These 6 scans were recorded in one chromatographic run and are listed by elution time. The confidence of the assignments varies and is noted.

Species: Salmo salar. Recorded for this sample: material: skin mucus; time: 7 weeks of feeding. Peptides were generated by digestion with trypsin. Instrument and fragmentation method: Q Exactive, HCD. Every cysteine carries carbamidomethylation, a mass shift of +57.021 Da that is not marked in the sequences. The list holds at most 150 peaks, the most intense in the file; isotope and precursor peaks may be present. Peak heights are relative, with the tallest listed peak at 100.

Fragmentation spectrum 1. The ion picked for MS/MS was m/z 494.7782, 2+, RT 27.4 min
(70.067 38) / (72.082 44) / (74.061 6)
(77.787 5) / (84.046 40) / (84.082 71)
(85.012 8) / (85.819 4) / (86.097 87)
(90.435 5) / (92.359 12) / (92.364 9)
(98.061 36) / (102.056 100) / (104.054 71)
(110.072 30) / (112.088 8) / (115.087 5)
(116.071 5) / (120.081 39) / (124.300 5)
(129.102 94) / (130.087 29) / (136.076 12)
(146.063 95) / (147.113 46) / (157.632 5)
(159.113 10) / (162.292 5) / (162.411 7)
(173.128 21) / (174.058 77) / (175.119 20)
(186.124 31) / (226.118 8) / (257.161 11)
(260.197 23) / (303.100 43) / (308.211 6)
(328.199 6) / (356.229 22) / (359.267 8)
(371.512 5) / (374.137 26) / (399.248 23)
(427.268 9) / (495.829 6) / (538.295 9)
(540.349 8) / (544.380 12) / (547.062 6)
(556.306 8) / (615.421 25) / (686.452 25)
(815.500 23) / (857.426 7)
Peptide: (ac)-MEAAGKVIK (confidence 99%)
Explained intensity: 74% | Order not fixed by the main ion series: G5-K6
Fragment matches: 102.056 Imm-E, 146.063 a1, 129.102 y1-H2O, 86.097 Imm-L/I, 174.058 b1, 104.054 Imm-M, 84.082 Imm-K-NH3, 147.113 y1, 72.082 Imm-V, 303.100 b2, 84.046 Imm-E-H2O, 186.124 int(GK), 130.087 y1-NH3, 374.137 b3, 615.421 y6, 686.452 y7, 260.197 y2, 815.500 y8, 399.248 y8-H2O^2+, 356.229 int(AGKV), 544.380 y5, 257.161 int(AGK), 359.267 y3, 308.211 y6^2+, 328.199 int(AAGK)

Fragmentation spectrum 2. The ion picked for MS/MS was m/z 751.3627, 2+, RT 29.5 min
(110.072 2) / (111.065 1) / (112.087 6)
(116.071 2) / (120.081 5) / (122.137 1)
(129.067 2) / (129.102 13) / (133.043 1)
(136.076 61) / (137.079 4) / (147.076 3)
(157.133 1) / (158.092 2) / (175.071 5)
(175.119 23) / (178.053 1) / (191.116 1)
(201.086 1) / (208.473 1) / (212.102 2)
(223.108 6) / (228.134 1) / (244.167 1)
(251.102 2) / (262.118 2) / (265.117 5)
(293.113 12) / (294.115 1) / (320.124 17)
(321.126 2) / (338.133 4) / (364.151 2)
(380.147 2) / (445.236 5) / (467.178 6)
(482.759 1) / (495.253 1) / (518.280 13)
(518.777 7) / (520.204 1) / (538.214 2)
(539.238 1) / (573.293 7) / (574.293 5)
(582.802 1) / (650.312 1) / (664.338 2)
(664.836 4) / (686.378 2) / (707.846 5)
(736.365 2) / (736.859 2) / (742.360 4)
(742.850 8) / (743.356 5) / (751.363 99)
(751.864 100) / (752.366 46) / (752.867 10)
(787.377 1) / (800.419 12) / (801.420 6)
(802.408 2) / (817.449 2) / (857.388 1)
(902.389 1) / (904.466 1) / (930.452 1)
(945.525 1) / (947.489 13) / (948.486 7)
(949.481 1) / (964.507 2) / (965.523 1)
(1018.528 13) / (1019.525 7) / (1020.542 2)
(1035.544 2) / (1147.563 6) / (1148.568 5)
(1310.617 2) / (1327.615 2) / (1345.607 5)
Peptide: SSYEAFNIQMRR (confidence 99%)
Explained intensity: 91% | Order not fixed by the main ion series: N7-R11
Fragment matches: 751.864 parent^2+ 13C, 751.363 parent^2+, 136.076 Imm-Y, 752.366 parent^2+ 13C2, 175.119 y1, 320.124 b3-H2O, 1018.528 y8-NH3, 518.280 y8^2+, 947.489 y7-NH3, 293.113 int(YE), 800.419 y6-NH3, 752.867 parent^2+ 13C3, 742.850 parent-NH3^2+, 518.777 y8^2+ 13C, 573.293 y4-NH3, 948.486 y7-NH3 13C, 1019.525 y8-NH3 13C, 467.178 b4, 1147.563 y9-NH3, 112.087 Imm-R-NH3, 223.108 int(SY-CO), 801.420 y6-NH3 13C, 743.356 parent-NH3^2+ 13C, 707.846 y11^2+, 120.081 Imm-F, 175.071 b2, 265.117 int(YE-CO), 1148.568 y9-NH3 13C, 574.293 y4-NH3 13C, 445.236 y3-NH3, 338.133 b3, 137.079 Imm-Y 13C, 742.360 parent-H2O^2+, 147.076 a2, 364.151 int(YEA), 664.338 y10^2+, 251.102 int(SY), 1035.544 y8, 1310.617 y10-NH3, 380.147 int(SYE), 817.449 y6, 158.092 y1-NH3, 321.126 b3-H2O 13C, 686.378 y5-NH3, 964.507 y7, 1327.615 b11, 538.214 b5, 262.118 int(FN), 201.086 int(EA), 228.134 int(NI), 482.759 y7^2+, 582.802 y9^2+, 520.204 b5-H2O, 949.481 y7-NH3 13C2, 294.115 int(YE) 13C

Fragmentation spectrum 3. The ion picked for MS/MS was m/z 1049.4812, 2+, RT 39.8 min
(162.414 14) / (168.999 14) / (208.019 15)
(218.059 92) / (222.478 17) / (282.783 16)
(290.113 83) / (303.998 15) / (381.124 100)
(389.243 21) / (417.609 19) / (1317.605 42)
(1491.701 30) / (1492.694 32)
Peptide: GCYIISSPDSNNQSWIEK (confidence 60%); else something else (confidence 40%)
Fragment matches: 381.124 b3, 218.059 b2, 1317.605 y11, 389.243 y3

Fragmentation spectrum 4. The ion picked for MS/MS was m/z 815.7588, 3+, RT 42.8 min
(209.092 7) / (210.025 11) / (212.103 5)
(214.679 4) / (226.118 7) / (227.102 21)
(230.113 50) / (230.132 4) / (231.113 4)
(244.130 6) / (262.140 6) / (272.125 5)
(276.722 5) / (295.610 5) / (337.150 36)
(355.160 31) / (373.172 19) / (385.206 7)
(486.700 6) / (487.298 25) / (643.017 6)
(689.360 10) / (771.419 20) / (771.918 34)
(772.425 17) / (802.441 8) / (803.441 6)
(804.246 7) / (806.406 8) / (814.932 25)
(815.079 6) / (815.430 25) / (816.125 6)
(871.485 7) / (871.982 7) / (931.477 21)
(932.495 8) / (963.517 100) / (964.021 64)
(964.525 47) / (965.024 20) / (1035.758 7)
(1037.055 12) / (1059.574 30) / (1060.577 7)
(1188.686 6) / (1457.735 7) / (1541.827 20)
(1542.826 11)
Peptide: (ac)-TTQFPSLSPEQKKELSDIAQR (confidence 90%)
Explained intensity: 73% | Order not fixed by the main ion series: T1-Q3, P5-S6, L7-S8, P9-K12, S16-D17, I18-R21
Fragment matches: 963.517 y17^2+, 964.021 y17^2+ 13C, 230.113 int(TQ), 964.525 y17^2+ 13C2, 771.918 y13^2+ 13C, 355.160 b3-H2O, 1059.574 y9, 487.298 y4, 931.477 y8, 227.102 b2-H2O, 771.419 y13^2+, 965.024 y17^2+ 13C3, 1541.827 y13, 373.172 b3, 772.425 y13^2+ 13C2, 1037.055 y18^2+, 1542.826 y13 13C, 689.360 y6, 802.441 y7, 871.485 y15^2+, 871.982 y15^2+ 13C, 1060.577 y9 13C, 385.206 int(PSLS), 803.441 y7 13C, 212.103 int(TQ-H2O)

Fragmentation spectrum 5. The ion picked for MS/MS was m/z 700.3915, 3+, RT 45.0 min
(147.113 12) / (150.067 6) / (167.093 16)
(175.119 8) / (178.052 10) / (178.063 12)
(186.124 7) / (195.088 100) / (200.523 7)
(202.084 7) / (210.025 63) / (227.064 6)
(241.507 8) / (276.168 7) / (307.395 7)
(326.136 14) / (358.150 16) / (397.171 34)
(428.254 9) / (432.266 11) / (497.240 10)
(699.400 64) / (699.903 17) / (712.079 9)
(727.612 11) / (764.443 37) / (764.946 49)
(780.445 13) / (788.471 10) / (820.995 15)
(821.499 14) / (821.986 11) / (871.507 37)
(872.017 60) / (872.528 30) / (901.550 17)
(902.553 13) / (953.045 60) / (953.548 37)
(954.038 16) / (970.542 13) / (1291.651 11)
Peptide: GHYTIGKEIIDIVLDRTR (confidence 45%); else GHYTIGKEIIDLVLDRTR (confidence 45%)
These differ only by I and L, which have the same mass.
Fragment matches (best match): 195.088 b2, 953.045 y16^2+, 764.946 y13^2+ 13C, 871.507 y15^2+, 953.548 y16^2+ 13C, 764.443 y13^2+, 167.093 a2, 358.150 b3, 820.995 y14^2+, 821.499 y14^2+ 13C, 970.542 y8-NH3, 432.266 y3, 428.254 y7-NH3^2+, 175.119 y1, 276.168 y2, 186.124 int(GK)

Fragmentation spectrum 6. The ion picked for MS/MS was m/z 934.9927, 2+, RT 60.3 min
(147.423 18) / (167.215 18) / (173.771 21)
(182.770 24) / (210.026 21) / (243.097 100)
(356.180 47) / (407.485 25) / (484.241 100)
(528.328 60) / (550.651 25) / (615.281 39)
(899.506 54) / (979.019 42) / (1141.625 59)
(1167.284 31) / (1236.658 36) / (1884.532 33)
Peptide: (ac)-AELQMLLEEEIPAGKR (confidence 90%)
Explained intensity: 61% | Order not fixed by the main ion series: A1-E2, L7-E8, E9-I11, P12-R16
Fragment matches: 484.241 b4, 243.097 b2, 528.328 y5, 1141.625 y10, 899.506 y8, 356.180 b3, 615.281 b5